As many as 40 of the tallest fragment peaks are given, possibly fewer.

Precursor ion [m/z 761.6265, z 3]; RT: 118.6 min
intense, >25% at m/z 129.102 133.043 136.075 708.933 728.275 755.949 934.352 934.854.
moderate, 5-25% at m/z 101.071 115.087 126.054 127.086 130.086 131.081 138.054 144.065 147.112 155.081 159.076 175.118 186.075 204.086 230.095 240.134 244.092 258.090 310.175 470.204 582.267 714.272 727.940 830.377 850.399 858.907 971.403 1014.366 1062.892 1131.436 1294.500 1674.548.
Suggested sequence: TGPC[Carbamidomethyl]SDENQYC[Carbamidomethyl]EKEDC[Carbamidomethyl]YK - near certain
PTMs: carbamidomethylation on C4, carbamidomethylation on C11 and carbamidomethylation on C16
Chemical formula: C91H135N25O38S3
Monoisotopic mass: 2281.8562 Da
Explained intensity: 61%
Bonds covered: 11 of 17
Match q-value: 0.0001
Taxon: Brugia malayi
Order taken from the database: S5-Q9, E12-K13, E14-D15
Annotation: 147.112 y1, 310.175 y2, 470.204 y3, 714.272 y5, 971.403 y7, 1131.436 y8, 1294.500 y9, 934.352 y14(2+), 1014.366 y15(2+), 1062.892 y16(2+), 708.933 y16(3+), 727.940 y17(3+), 159.076 b2, 129.102 y1-H2O, 130.086 y1-NH3, 131.081 a2, 755.949 precursor-NH3(3+), 101.071 immonium Q, 133.043 immonium C(cam), 136.075 immonium Y, 934.854 y14(2+) M+1

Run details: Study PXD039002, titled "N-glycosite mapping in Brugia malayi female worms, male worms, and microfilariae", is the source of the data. Sample source (organism): Brugia malayi. Sample details: material: whole worms; time: adult male; treatment: PNGase F deglycosylation in 18O water; extract: total tryptic peptides (no enrichment). The digestion used trypsin. Measurements were performed with Q Exactive as the instrument.